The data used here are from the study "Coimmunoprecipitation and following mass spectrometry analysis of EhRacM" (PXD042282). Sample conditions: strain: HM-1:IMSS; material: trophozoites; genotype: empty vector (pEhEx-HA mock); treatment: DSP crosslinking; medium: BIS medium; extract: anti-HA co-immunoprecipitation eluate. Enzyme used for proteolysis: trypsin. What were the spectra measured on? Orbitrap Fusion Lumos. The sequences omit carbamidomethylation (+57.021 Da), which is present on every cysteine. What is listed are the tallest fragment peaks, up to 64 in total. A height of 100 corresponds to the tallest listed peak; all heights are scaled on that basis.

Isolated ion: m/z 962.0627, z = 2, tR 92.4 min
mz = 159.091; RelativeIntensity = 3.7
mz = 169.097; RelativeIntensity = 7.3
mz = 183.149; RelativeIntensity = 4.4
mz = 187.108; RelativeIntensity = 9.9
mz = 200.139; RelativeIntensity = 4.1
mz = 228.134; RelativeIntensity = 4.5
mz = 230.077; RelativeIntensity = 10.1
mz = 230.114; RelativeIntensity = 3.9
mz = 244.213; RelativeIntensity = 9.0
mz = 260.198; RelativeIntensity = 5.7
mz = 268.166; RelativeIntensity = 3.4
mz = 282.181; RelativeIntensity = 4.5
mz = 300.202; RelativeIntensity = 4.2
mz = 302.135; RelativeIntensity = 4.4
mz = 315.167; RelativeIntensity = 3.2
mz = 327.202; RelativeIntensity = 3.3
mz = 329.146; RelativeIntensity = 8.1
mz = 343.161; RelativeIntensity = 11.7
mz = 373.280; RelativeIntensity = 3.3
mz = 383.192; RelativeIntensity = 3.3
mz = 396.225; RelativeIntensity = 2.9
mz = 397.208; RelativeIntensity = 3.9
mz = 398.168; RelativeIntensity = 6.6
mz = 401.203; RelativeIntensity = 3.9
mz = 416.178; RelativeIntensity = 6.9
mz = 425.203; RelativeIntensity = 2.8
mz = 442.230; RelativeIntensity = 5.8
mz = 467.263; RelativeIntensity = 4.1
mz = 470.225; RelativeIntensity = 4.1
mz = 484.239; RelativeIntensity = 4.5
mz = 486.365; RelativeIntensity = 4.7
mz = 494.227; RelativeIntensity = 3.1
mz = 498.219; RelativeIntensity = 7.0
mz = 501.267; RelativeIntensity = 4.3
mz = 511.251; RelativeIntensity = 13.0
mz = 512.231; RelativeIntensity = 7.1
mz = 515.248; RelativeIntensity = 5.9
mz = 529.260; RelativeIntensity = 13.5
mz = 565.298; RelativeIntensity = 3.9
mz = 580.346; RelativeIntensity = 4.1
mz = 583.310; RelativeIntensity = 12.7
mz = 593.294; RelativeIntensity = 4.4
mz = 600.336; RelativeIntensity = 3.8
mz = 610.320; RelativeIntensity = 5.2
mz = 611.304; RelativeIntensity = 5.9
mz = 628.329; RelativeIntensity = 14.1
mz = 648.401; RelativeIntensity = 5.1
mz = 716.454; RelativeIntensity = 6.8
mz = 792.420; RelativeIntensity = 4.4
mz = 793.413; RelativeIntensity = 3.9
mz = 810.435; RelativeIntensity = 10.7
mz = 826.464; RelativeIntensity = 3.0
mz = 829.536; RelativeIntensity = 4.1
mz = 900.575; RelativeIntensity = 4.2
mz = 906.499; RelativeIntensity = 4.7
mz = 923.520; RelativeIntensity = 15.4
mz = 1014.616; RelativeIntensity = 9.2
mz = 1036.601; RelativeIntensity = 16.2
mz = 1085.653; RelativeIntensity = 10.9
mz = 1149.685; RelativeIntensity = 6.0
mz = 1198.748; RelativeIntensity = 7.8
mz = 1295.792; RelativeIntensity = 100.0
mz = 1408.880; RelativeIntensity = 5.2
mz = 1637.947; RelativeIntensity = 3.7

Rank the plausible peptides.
{"VSVDNLPLANALTELIIK": "99%"}

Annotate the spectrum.
1295.792 → y12
628.329 → b6
343.161 → internal DNL
1085.653 → y10
230.077 → internal DN
187.108 → b2
1014.616 → y9
329.146 → internal VDN
1198.748 → y11
169.097 → b2-H2O
498.219 → b5-NH3
416.178 → internal SVDN
716.454 → y6
515.248 → b5
611.304 → b6-NH3
442.230 → internal VDNL
260.198 → y2
1408.880 → y13
610.320 → b6-H2O
648.401 → y12(2+)
486.365 → y4
228.134 → internal NL
282.181 → internal PLA
302.135 → internal SVD
900.575 → y8
580.346 → internal PLANAL
829.536 → y7
467.263 → internal PLANA
200.139 → internal NL-CO
401.203 → b4
600.336 → a6
1637.947 → y15
268.166 → b3-H2O
373.280 → y3
383.192 → b4-H2O
396.225 → internal PLAN